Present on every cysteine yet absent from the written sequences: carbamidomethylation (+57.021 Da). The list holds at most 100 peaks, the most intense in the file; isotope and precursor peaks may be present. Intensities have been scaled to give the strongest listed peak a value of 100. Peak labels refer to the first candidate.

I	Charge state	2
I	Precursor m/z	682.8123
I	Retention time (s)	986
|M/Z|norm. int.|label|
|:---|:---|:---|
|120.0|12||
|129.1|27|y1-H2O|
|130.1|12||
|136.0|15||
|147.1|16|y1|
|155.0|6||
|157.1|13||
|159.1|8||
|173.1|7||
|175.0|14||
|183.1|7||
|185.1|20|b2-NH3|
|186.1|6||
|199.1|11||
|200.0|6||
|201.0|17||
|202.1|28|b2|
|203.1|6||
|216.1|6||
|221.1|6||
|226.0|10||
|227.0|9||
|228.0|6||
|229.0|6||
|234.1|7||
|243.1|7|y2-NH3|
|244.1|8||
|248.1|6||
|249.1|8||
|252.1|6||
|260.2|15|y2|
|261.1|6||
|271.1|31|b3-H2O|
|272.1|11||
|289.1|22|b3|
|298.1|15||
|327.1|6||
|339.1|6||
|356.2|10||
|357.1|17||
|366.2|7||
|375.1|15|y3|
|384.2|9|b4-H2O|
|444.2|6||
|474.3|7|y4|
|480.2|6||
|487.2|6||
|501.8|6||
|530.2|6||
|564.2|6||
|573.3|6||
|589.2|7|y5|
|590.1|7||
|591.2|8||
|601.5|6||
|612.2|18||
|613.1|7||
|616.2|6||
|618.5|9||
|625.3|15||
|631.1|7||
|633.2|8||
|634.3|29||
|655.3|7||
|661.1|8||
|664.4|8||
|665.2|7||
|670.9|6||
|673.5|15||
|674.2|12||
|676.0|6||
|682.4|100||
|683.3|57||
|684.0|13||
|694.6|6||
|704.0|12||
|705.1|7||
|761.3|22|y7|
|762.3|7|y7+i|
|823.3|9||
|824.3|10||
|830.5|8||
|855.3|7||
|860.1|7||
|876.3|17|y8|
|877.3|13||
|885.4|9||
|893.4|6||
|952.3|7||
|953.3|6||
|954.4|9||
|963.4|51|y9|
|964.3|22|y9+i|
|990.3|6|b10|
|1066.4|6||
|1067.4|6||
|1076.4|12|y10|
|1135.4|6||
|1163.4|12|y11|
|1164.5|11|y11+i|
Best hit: SNSLSDGDDVDLK
Conf.: very strong, 99%
Other possibilities: none close
Chemical formula: C54H89N15O26; Calculated mass: 1363.6103 Da; Explained intensity: 30%; Backbone bonds with an ion: 10 of 12; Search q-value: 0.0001; Protein's organism: Drosophila melanogaster; Measured neutral mass: 1363.610 Da

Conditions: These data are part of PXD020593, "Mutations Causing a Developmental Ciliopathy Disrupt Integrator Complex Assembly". Organisms in this study: Drosophila melanogaster and Homo sapiens. Sample conditions: strain: S2. Enzymatic digestion was performed using trypsin. Data were collected on Orbitrap Fusion. Fragment tolerance: 0.5 m/z.